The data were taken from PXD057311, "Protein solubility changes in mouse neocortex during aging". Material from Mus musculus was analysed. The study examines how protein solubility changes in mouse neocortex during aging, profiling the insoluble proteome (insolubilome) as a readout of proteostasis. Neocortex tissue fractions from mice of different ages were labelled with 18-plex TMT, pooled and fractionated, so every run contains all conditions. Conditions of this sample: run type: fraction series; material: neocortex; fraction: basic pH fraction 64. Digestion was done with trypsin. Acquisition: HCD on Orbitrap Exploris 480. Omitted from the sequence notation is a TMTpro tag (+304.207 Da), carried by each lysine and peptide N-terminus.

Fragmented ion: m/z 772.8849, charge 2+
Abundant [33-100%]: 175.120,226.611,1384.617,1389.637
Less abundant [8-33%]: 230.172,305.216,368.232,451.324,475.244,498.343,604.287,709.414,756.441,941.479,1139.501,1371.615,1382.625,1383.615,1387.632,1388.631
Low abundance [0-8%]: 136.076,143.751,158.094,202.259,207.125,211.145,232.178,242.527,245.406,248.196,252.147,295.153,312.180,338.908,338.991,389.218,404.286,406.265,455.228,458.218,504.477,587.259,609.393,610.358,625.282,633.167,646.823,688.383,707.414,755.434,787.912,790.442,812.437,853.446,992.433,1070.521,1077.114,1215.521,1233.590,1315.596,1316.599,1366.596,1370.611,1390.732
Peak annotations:
Imm-Y	136.076
y1-NH3	158.094
y1	175.120
y2-NH3	295.153
intact tag	305.216
y2	312.180
b1	406.265
y3-NH3	458.218
y3	475.244
y4-NH3	587.259
y4	604.287
b3	610.358
b5	812.437
b6	941.479
y8	992.433
b7	1070.521
y9	1139.501
b8	1233.590
Sequence: TFGMAEEYHR - secure, 99%
Modifications: only the fixed ones
Elemental formula: C62[13C]7H102N16[15N]2O20S
Monoisotopic mass: 1543.7414 Da
Mass error: +9.0 ppm
Bond coverage: 8 of 9
Observed mass: 1543.755 Da
Residues the ladder does not order: M4-A5